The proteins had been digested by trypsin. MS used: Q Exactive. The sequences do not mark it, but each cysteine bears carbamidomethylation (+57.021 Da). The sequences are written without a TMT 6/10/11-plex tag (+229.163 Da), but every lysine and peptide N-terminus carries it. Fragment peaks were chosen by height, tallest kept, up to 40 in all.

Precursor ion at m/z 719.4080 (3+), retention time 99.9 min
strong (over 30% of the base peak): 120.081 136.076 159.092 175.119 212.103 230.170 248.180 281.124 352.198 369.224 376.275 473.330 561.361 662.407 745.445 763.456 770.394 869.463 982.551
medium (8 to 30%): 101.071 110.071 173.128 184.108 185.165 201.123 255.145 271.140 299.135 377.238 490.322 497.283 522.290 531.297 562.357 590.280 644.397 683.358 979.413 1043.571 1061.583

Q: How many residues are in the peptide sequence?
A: It contains 17 residues.

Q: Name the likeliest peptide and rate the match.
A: FLATTPNSLLVSWQPPR [confident]

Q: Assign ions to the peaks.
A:
- Q immonium, 101.071
- F immonium, 120.081
- W immonium, 159.092
- internal-SL-CO, 173.128
- y_1, 175.119
- internal-PN-CO, 184.108
- internal-SL, 201.123
- internal-PN, 212.103
- whole tag, 230.170
- y_2-NH3, 255.145
- internal-PNS-H2O, 281.124
- internal-PNS, 299.135
- y_3-NH3, 352.198
- y_3, 369.224
- b_1, 377.238
- b_2, 490.322
- y_4, 497.283
- b_3, 561.361
- b_4-H2O, 644.397
- b_4, 662.407
- y_5, 683.358
- b_5-H2O, 745.445
- b_5, 763.456
- y_6, 770.394
- y_7, 869.463
- y_8, 982.551
- b_8-H2O, 1043.571
- b_8, 1061.583